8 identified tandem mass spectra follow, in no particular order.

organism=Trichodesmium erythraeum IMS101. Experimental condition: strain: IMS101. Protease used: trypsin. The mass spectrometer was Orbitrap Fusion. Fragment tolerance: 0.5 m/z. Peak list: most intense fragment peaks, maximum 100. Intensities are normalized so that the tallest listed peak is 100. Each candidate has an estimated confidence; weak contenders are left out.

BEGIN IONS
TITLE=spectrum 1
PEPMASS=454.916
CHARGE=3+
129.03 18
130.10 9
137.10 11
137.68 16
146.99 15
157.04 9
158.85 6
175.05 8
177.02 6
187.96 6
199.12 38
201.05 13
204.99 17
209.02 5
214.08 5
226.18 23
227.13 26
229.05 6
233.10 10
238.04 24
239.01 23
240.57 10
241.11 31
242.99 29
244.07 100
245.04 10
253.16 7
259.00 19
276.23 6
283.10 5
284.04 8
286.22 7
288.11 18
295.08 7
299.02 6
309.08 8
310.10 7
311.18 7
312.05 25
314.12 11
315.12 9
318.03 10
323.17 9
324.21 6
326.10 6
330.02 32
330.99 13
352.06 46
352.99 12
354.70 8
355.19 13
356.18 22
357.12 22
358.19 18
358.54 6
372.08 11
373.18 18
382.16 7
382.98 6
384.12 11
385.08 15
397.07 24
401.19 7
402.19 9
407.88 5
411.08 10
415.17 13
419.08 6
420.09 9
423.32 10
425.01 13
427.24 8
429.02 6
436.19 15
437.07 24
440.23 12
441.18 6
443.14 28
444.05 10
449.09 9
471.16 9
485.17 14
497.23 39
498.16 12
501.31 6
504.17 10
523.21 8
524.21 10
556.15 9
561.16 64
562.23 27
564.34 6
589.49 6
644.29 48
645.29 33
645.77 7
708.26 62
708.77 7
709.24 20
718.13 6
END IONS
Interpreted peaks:
129.03	y1-H2O
146.99	y1
199.12	a2
227.13	b2
244.07	y2
354.70	y6²⁺
356.18	b3
357.12	y3
485.17	b4
556.15	b5
561.16	y5
562.23	y5 13C
708.26	y6
Candidate sequences:
* IIEEAVFGM[Oxidation]LPK	0.99
Modifications: oxidation on M9
Species: Trichodesmium erythraeum

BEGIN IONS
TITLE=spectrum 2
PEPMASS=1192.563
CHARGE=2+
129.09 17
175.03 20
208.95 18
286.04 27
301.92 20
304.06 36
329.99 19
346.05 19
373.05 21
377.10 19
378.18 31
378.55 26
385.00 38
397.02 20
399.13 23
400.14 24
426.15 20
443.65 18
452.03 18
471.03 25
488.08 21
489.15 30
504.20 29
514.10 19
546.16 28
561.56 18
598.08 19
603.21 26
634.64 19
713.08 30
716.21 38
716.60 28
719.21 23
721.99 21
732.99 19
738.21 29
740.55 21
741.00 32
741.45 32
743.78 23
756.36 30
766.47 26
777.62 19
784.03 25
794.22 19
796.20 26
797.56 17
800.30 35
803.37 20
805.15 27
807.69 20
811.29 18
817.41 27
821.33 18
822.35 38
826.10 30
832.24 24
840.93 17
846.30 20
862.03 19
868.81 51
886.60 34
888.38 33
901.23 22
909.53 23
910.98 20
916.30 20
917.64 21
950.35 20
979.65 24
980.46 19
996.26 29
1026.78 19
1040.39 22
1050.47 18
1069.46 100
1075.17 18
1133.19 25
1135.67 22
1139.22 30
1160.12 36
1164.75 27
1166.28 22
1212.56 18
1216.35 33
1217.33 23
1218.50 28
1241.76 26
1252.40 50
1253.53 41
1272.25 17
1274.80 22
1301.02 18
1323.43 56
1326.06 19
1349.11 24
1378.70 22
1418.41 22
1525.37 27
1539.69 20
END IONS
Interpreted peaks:
129.09	y1-H2O
175.03	b2
286.04	b3-H2O
304.06	b3
377.10	y3
399.13	b4-H2O
488.08	y4-H2O
504.20	b5
603.21	b6
803.37	y7-H2O
821.33	y7
1050.47	y9
1252.40	y11
1253.53	y11 13C
1323.43	y12
Candidate sequences:
* SSELSVDETLATTTQTDVETEK	0.90
Modifications: none
Species: Trichodesmium erythraeum

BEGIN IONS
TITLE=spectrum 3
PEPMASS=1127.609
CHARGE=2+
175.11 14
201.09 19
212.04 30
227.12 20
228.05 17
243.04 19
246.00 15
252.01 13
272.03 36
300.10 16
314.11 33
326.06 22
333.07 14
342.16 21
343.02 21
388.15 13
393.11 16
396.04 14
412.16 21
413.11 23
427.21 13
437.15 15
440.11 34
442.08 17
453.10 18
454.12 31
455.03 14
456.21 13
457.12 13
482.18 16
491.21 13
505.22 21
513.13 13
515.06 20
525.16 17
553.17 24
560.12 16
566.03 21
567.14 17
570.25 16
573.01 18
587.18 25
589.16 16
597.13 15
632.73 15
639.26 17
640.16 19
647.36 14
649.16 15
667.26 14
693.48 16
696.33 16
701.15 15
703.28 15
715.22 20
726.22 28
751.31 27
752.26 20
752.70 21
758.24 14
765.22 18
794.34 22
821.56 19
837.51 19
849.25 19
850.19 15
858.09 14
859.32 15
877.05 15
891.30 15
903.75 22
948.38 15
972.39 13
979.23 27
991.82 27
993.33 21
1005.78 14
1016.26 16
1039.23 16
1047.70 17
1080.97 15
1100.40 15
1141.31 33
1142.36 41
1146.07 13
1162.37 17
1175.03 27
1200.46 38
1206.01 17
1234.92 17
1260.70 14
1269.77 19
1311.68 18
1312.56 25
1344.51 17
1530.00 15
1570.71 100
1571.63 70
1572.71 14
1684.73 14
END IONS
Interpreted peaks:
175.11	y1
272.03	b3
343.02	b4
442.08	b5
553.17	b6-H2O
758.24	y6
859.32	y7
972.39	y8
1100.40	y9
1344.51	y11
1570.71	y13
1571.63	y13 13C
Candidate sequences:
* IGTAVELPEMLQLTNQLEVR	0.90
Modifications: none
Species: Trichodesmium erythraeum

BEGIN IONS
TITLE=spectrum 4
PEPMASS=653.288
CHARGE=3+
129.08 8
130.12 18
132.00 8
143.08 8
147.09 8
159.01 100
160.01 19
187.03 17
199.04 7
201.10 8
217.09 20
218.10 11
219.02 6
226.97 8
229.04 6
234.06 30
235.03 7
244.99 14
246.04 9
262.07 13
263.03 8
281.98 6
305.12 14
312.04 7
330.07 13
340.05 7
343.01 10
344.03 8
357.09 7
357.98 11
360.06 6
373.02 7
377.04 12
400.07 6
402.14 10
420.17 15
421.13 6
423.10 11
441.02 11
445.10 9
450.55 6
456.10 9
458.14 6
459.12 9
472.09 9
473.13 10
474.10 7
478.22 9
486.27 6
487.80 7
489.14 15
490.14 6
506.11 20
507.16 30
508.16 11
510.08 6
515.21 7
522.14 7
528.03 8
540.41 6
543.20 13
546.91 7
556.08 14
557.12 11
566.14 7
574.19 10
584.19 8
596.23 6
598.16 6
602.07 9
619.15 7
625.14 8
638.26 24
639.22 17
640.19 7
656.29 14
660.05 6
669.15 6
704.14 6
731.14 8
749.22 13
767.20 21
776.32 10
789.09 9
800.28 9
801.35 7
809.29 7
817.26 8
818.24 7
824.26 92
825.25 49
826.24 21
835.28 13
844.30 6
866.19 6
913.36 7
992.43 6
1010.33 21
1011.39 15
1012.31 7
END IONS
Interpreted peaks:
129.08	y1-H2O
147.09	y1
159.01	imm(W)
201.10	y2-NH3
218.10	y2
234.06	a2
244.99	b2-NH3
262.07	b2
305.12	y3
360.06	b3-NH3
377.04	b3
402.14	y4-H2O
420.17	y4
421.13	y4 13C
489.14	b4-NH3 or y5-H2O
506.11	b4
507.16	y5
508.16	y5 13C
596.23	b10²⁺
619.15	b5
638.26	y6
749.22	y7-H2O
767.20	y7
817.26	b7-H2O
824.26	y8
825.25	y8 13C
835.28	b7
1010.33	y9
1011.39	y9 13C
Candidate sequences:
* NFDELTDLWGEMSDSAK	0.99
Modifications: none
Species: Trichodesmium erythraeum

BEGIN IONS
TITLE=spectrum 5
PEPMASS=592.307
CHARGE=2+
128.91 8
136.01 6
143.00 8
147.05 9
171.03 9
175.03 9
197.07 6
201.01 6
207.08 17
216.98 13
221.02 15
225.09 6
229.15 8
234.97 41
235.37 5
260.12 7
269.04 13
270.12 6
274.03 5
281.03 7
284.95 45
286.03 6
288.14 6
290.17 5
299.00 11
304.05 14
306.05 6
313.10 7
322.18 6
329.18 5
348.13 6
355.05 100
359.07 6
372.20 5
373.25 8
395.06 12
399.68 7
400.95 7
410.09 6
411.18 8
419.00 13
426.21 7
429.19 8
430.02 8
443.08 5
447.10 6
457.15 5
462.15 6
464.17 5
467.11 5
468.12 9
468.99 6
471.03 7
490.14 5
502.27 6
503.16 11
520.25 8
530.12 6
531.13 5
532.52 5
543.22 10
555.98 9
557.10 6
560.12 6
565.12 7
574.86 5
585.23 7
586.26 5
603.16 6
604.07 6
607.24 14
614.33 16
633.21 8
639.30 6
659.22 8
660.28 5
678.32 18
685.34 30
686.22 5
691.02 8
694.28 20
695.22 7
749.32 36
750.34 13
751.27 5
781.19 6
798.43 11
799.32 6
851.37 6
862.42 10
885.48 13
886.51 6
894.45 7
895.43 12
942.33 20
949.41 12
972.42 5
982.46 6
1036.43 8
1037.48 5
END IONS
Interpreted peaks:
147.05	y1
207.08	a2
216.98	b2-H2O
234.97	b2
260.12	y2
304.05	b3-H2O
355.05	y3-H2O
373.25	y3
503.16	y4-NH3
520.25	y4
607.24	y5
678.32	y6
749.32	y7
750.34	y7 13C
862.42	y8
949.41	y9
1036.43	y10
Candidate sequences:
* M[Oxidation]SSLAASM[Oxidation]ILK	0.99
Modifications: oxidation on M1 and oxidation on M8
Species: Trichodesmium erythraeum

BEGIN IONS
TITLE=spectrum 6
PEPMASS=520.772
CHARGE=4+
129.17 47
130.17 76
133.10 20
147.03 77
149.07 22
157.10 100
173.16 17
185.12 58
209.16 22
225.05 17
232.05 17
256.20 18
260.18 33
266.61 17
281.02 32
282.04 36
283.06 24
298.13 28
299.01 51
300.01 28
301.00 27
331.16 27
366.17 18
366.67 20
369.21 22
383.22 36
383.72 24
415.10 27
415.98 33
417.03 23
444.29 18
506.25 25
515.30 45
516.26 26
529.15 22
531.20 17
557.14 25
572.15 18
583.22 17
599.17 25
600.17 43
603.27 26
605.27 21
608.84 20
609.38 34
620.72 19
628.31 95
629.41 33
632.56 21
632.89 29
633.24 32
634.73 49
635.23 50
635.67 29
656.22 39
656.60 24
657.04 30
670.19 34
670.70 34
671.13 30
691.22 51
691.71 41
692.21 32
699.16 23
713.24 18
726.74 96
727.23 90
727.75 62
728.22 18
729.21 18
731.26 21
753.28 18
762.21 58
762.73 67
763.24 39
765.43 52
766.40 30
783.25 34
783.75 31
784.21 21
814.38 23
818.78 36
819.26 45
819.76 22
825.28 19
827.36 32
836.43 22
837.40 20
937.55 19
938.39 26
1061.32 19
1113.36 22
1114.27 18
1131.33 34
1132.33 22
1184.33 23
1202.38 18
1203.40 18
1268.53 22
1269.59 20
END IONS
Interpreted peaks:
147.03	y1
157.10	a2
185.12	b2
256.20	b3
260.18	y2
331.16	y3
383.22	y7²⁺
444.29	y4
515.30	y5
572.15	b10²⁺
628.31	y6
629.41	y6 13C
632.89	y17³⁺
635.23	y12²⁺
656.60	y18³⁺
713.24	b6
726.74	b13²⁺
765.43	y7
766.40	y7 13C
783.25	b14²⁺
819.26	b15²⁺
836.43	y8
937.55	y9
1268.53	y12
1269.59	y12 13C
Candidate sequences:
* LAAC[Carbamidomethyl]C[Carbamidomethyl]HVTTETAHLAIALK	0.99
Modifications: carbamidomethylation on C4 and carbamidomethylation on C5
Species: Trichodesmium erythraeum

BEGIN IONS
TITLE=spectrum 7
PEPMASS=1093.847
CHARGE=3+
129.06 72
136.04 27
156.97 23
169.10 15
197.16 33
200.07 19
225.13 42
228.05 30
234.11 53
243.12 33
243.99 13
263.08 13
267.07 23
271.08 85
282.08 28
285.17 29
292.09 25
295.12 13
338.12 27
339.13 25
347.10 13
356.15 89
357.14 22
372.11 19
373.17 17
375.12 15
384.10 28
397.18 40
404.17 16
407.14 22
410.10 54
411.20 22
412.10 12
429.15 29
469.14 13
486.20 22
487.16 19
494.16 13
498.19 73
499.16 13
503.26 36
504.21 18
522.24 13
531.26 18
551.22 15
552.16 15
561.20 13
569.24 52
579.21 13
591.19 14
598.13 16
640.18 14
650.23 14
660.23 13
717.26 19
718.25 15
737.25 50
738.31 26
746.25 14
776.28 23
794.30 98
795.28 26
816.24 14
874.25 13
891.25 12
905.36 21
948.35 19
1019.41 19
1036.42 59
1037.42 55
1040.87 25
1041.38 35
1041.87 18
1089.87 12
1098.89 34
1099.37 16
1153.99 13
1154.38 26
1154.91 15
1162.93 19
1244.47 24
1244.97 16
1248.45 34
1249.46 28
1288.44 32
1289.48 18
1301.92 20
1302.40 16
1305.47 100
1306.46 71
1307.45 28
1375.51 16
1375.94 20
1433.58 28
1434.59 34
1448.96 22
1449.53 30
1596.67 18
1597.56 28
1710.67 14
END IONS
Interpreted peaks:
129.06	a2 or y1-H2O
136.04	imm(Y)
156.97	b2
234.11	y2
243.12	a4
271.08	b4
285.17	y5²⁺
356.15	a5
384.10	b5
397.18	y3
498.19	y4
499.16	y4 13C
503.26	a6
531.26	b6
551.22	y5-H2O
552.16	y5-NH3
569.24	y5
640.18	y6
660.23	b7-H2O
717.26	y14²⁺
737.25	y7
738.31	y7 13C
794.30	y8
795.28	y8 13C
905.36	y9-NH3
948.35	y18²⁺
1019.41	y10-NH3
1036.42	y10
1041.38	y20²⁺
1098.89	y21²⁺
1162.93	y22²⁺
1244.47	y23²⁺
1248.45	y12
1249.46	y12 13C
1305.47	y13
1306.46	y13 13C
1433.58	y14
1596.67	y15
Candidate sequences:
* GVGGIFFDYQDGQGELYKGPDNQGPAATYSK	0.99
Modifications: none
Species: Trichodesmium erythraeum

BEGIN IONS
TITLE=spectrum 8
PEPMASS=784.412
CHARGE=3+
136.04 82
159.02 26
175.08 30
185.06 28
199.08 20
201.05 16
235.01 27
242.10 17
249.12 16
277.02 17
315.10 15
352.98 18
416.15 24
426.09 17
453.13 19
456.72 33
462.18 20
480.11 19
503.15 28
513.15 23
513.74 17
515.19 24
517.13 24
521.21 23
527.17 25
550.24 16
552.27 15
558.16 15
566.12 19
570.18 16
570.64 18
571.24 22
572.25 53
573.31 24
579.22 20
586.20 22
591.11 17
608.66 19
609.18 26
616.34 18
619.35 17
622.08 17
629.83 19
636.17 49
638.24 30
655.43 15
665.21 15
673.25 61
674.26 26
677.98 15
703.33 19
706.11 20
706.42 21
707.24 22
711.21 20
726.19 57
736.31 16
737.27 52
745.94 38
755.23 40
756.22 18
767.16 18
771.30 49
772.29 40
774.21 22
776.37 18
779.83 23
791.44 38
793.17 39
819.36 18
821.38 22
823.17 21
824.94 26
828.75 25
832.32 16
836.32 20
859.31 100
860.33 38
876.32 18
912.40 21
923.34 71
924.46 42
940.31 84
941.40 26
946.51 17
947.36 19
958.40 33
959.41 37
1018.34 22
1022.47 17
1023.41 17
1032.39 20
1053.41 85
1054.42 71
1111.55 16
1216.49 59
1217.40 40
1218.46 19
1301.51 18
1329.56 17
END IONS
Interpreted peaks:
136.04	imm(Y)
175.08	y1
185.06	b2
480.11	y4
503.15	b5-H2O
521.21	b5
527.17	b10²⁺
579.22	y5
609.18	b11²⁺
636.17	y6
665.21	b12²⁺
736.31	b7
737.27	y7
779.83	y14²⁺
793.17	b8
836.32	y8
923.34	y9
924.46	y9 13C
940.31	b9
941.40	b9 13C
1022.47	y10
1053.41	b10
1054.42	b10 13C
1216.49	b11
1217.40	b11 13C
1329.56	b12
Candidate sequences:
* AIAHQSQGFIYLVSVTGVTGM[Oxidation]R	0.99
Modifications: oxidation on M21
Species: Trichodesmium erythraeum